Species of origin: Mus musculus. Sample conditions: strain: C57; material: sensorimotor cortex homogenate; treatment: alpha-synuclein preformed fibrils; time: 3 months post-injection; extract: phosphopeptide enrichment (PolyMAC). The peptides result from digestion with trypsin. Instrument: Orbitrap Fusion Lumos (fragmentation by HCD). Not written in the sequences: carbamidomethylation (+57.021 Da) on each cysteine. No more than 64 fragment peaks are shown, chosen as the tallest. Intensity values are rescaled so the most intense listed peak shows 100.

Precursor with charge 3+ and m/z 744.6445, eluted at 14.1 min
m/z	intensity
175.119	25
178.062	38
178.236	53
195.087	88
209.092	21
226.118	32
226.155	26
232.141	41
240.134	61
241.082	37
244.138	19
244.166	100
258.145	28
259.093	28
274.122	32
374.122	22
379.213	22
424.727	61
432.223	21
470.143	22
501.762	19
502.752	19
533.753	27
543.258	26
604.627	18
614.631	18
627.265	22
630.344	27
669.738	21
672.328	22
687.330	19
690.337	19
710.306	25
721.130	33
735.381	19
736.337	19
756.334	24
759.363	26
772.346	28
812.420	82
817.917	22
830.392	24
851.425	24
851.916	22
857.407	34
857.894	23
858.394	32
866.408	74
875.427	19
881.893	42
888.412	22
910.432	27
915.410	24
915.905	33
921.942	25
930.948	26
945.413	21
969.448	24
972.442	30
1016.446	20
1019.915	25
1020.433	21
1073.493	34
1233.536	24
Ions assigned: 175.119 is y1, 812.420 is y8, 972.442 is y9, 1073.493 is y10, 1233.536 is y11, 881.893 is y16^2+, 195.087 is b2, 178.062 is b3^2+, 470.143 is b4, 756.334 is y14-17^2+, 240.134 is int(GLS-18), 258.145 is int(GLS)
Peptide: GHCDPHTGHCTCPPGLSGER
Certainty: high, 90%
Molecular formula: C88H134N32O31S3 | Intensity explained: 25% | Backbone bonds with an ion: 8 of 19 | Order not shown by the fragments: G1-H2, P5-H9, P13-E19